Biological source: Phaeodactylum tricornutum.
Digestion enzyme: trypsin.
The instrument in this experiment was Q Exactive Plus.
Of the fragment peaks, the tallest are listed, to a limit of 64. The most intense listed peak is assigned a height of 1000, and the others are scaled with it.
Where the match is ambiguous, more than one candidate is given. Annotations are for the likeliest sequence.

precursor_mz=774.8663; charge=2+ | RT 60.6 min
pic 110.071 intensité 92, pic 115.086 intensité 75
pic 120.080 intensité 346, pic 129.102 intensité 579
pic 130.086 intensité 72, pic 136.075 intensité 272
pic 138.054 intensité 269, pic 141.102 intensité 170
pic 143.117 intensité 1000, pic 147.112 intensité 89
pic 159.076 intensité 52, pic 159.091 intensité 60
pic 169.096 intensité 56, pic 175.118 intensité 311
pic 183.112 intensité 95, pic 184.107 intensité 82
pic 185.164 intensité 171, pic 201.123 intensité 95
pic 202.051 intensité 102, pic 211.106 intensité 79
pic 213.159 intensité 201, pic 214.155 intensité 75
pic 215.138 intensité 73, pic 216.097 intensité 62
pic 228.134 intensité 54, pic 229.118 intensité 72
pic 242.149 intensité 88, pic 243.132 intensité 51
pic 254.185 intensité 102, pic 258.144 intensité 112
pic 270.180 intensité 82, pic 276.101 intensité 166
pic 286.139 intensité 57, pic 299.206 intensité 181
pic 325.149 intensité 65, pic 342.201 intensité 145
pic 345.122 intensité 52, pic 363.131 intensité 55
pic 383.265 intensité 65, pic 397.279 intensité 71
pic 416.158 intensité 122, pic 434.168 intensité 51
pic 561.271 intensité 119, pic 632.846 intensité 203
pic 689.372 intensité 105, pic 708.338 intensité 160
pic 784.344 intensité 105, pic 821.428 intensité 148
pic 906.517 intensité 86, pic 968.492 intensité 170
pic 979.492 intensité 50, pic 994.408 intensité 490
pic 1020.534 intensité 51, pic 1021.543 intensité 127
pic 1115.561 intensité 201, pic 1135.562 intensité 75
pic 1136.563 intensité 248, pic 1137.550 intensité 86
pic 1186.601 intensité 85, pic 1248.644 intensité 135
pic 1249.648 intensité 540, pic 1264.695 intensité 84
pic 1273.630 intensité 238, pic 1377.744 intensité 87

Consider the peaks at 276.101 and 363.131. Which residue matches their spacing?
Measured gap 87.030 versus residue mass 87.032: a match to serine (S).

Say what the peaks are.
[(175.118, "y1 +R"), (561.271, "y5"), (708.338, "y6 +F"), (821.428, "y7 +L"), (968.492, "y8 +F"), (1115.561, "y9 +F"), (1186.601, "y10 +A"), (1273.630, "y11 +S"), (276.101, "b2 +[Carbamidomethyl]-AM[Oxidation]"), (363.131, "b3 +S"), (434.168, "b4 +A"), (345.122, "b3-H2O"), (416.158, "b4-H2O"), (120.080, "imm(F)")]

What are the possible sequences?
[Carbamidomethyl]-AM[Oxidation]SAFFLFSQGNR
Confidence: 0.85

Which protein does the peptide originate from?
HMG box domain-containing protein (PTTT1_LOCUS4181, A0A8J9X166), residues 8 to 20.

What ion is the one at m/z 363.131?
Identity of m/z 363.131: b3 - the first 3 residues (AMS), charge 1+.